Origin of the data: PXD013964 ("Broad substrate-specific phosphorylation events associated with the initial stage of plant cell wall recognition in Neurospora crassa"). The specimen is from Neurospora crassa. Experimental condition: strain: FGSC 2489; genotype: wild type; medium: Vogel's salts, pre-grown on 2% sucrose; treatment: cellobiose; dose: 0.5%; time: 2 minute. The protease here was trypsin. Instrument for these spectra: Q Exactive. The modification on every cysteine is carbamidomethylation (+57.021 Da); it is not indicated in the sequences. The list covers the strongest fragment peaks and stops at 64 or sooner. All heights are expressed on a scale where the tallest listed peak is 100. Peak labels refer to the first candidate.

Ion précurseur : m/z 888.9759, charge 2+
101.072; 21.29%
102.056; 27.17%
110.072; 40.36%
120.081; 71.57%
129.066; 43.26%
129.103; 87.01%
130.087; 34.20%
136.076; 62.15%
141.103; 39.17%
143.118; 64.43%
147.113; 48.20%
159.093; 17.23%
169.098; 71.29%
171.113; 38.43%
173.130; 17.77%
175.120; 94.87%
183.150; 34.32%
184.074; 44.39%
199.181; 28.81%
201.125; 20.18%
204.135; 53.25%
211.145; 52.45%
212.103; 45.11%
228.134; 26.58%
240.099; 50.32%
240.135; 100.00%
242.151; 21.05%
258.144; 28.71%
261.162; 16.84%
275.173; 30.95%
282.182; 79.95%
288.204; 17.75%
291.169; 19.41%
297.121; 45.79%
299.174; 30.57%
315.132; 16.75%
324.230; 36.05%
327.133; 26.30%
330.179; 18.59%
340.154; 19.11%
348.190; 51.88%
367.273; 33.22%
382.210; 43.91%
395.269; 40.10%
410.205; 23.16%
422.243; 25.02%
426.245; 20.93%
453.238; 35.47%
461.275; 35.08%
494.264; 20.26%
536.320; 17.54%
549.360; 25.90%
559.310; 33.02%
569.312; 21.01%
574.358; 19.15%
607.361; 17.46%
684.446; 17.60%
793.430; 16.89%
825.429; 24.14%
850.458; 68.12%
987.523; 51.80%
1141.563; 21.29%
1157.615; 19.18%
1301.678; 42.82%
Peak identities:
y1	147.113
y2	204.135
y3	275.173
y4	422.243
y5	569.312
y9	825.429
y12	1141.563
b2	169.098
b3	282.182
b4	395.269
y1-H2O	129.103
y1-NH3	130.087
y3-NH3	258.144
a2	141.103
a4	367.273
PII internal	324.230
immonium Q	101.072
immonium F	120.081
Candidates, best first:
* APIILQTSQGGAAFFAGK (good, 90%)
Mods: none | Monoisotopic mass: 1775.9570 Da | Intensity explained: 32% | Bonds covered: 10 of 17 | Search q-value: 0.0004 | Measured neutral mass: 1775.937 Da | Order not fixed by the main ion series: A1-P2, L5-Q6, T7-Q9, G10-A13